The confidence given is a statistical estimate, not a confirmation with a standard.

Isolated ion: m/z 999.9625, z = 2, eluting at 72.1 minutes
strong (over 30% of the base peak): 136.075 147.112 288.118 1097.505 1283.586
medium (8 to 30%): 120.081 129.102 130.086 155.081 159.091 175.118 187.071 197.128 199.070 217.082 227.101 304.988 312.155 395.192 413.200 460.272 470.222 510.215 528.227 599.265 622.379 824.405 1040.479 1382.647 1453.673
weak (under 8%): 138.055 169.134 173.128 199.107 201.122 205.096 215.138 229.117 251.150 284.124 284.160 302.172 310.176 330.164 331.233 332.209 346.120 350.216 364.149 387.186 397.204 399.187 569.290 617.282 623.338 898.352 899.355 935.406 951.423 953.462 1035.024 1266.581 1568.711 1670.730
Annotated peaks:
y1 +K 147.112
y3 +AI 331.233
y4 +E 460.272
y5 +Y 623.338
y7 +SN 824.405
y8 +E 953.462
y9 +S 1040.479
y10 +G 1097.505
y11 +W 1283.586
y12 +V 1382.647
y13 +A 1453.673
y14 +D 1568.711
b2 +ES 217.082
b3 +I 330.164
b6 +TDA 617.282
y1-H2O 129.102
y1-NH3 130.086
y11-NH3 1266.581
b2-H2O 199.070
b3-H2O 312.155
b4-H2O 413.200
b5-H2O 528.227
b6-H2O 599.265
a3 302.172
internal SI-CO 173.128
internal DA 187.071
internal IT-H2O 197.128
internal SI 201.122
internal IT 215.138
internal TDA 288.118
internal YEA 364.149
internal TDAV 387.186
immonium Y 136.075
immonium W 159.091
Candidate sequences: {"ESITDAVWGSESNYEAIK": "99%"}
Modified residues: none
Elemental formula: C87H131N21O33
Monoisotopic mass: 1997.9218 Da
Error: -5.7 ppm
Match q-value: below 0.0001
Precursor neutral mass: 1997.910 Da
Residues the ladder does not order: E1-S2, S12-N13, A16-I17

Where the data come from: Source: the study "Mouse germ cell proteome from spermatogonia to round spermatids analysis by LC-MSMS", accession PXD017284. Sample species: Mus musculus. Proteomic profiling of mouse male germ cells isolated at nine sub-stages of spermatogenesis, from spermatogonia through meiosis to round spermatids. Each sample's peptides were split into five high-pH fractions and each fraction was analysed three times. Recorded for this sample: material: male germ cells; fraction: fraction 1. Proteolytic enzyme: trypsin. The instrument was Q Exactive HF, and the fragmentation method was HCD.